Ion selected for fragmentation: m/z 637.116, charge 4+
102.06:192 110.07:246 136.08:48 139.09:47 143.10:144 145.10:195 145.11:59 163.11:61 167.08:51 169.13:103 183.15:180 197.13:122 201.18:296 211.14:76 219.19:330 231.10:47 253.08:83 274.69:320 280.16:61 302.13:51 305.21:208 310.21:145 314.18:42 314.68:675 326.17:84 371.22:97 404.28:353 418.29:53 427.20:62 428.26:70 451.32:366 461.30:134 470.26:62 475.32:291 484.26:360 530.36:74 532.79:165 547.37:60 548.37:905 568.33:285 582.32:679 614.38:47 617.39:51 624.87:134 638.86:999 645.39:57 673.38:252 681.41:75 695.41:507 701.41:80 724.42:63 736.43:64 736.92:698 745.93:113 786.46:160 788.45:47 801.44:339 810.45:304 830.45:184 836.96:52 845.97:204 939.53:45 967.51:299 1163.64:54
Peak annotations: y1 +K(itraq8) (451.32), y2 +P (548.37), y2 2+ (274.69), y3 +N(-nh3) (645.39), y5 2+ +PL (428.26), b1 +(itraq8)-V (404.28), b2 +A (475.32), b4 +PE (701.41), b5 +E (830.45), b6 +H (967.51), b6 2+ (484.26), b7 2+ +P (532.79), b8 +V (1163.64), b8 2+ (582.32), b9 2+ +L (638.86), b10 2+ +L (695.41), b11 2+ +T (745.93), b12 2+ +E (810.45), b13 2+ +A (845.97), y2-H2O (530.36), y3-NH3 2+ (314.68), y4-NH3 2+ (371.22), b11-H2O 2+ (736.92), b12-H2O 2+ (801.44), b13-H2O 2+ (836.96), int PV-CO (169.13), int PL-CO (183.15), int PV (197.13), int PL (211.14), int TE (231.10), int TEA (302.13), int PVL (310.21), immonium E (102.06), immonium H (110.07), intact tag (305.21)
Best hit: (itraq8)-VAPEEHPVLLTEAPLN(-nh3)PK(itraq8)
Est. probability: 70%
Neutral mass: 2544.435 Da

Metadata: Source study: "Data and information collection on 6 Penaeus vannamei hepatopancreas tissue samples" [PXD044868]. The analysed material came from Penaeus vannamei. Conditions of this sample: material: hepatopancreas; treatment: white spot syndrome virus infection; time: 12 h post infection. For digestion, trypsin was used. MS instrument: Q Exactive HF.